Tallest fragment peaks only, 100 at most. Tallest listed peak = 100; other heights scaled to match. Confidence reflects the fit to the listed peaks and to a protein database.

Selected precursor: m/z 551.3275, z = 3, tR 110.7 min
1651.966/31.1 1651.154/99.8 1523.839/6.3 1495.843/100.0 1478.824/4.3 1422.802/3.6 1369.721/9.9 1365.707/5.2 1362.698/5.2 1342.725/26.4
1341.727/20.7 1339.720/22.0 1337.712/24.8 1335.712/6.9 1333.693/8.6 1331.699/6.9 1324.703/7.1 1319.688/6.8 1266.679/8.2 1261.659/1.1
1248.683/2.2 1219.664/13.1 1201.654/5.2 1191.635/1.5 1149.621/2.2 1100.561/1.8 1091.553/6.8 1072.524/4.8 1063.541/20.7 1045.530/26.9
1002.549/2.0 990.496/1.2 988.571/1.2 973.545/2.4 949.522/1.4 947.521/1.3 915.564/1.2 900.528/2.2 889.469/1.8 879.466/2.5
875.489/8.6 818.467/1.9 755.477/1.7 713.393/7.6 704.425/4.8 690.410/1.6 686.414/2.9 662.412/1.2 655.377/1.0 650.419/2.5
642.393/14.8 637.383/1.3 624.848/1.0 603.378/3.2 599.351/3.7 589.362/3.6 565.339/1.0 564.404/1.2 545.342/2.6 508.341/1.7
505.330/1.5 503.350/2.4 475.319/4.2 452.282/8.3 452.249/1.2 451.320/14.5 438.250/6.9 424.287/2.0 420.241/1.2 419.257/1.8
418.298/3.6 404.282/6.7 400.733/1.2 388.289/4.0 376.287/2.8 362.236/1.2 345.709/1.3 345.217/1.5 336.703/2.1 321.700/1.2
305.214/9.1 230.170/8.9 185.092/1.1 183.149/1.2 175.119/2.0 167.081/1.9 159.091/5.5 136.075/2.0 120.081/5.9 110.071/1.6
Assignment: (tmtpro)-VVFIFGPDK(tmtpro) with a sodium ion in place of a proton (+21.982 Da); the site is not settled
Match confidence: tentative
Neutral mass: 1650.961 Da
Ions assigned: immonium F 120.081; tag ion 305.214; a1 376.287; b1 404.282; y1 451.320; b2 503.350; y8^2+ 624.848; b3 650.419; y5 889.469; y6 1002.549; y7 1149.621; b8 1201.654; y8 1248.683; precursor 1651.966

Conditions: Organism: Mus musculus. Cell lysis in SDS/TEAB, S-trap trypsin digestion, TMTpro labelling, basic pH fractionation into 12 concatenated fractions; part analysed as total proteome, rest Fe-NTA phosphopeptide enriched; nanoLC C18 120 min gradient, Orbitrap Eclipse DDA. Experimental condition: material: chondrocytes; extract: total protein (unenriched); fraction: 12. The sample was digested using trypsin.